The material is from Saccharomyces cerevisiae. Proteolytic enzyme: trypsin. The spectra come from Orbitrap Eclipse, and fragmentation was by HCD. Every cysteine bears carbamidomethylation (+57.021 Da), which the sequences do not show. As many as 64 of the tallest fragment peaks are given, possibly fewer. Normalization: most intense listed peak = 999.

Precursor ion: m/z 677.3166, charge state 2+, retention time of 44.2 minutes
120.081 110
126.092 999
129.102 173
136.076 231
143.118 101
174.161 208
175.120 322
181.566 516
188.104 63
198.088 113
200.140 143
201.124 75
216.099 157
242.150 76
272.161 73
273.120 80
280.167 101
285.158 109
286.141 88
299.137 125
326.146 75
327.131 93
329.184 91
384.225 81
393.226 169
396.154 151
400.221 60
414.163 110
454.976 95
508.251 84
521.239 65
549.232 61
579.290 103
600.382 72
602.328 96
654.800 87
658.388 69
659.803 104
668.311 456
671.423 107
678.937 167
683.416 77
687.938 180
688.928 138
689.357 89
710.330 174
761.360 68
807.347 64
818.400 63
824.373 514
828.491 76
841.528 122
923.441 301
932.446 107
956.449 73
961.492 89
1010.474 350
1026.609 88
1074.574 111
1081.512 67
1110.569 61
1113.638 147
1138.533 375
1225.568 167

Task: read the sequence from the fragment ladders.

The neutral mass calculated from the precursor m/z 677.3166 and charge 2+ is 1352.619 Da.

Beginning at water plus a proton (19.018), read the y ions from the C-terminus:
y1 175.120: +156.102 = R
y3 393.226: +218.106 = a gap (could be A + F, in either order)
y4 508.251: +115.025 = D
y5 579.290: +71.039 = A
y6 710.330: +131.040 = M
y7 824.373: +114.043 = N
y8 923.441: +99.068 = V
y9 1010.474: +87.033 = S
y10 1081.512: +71.038 = A
y11 1138.533: +57.021 = G
y12 1225.568: +87.035 = S
From the last y ion to the whole peptide (MH+): 128.06 = Q

From the N-terminus, the b series, with one proton (1.007) as its origin:
b2 216.099: +215.092 = a gap (could be N + T, or Q + S, in either order)
b3 273.120: +57.021 = G

Together the steps give QSGASVNMAD[218.106]R, with each open stretch written as its mass.

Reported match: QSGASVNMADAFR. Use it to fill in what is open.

218.106 Da is AF, whose residues add up to 218.106.
The whole peptide comes to 1352.614 Da, against 1352.619 measured.

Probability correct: 99%
Marked peaks:
- 120.08: imm. F
- 175.12: y_1
- 188.10: a_2
- 198.09: b_2-H2O
- 216.10: b_2
- 273.12: b_3
- 326.15: b_4-H2O
- 327.13: b_4-NH3
- 393.23: y_3
- 414.16: b_5-NH3
- 508.25: y_4
- 579.29: y_5
- 668.31: parent-H2O^2
- 710.33: y_6
- 807.35: y_7-NH3
- 824.37: y_7
- 923.44: y_8
- 1010.47: y_9
- 1081.51: y_10
- 1138.53: y_11
- 1225.57: y_12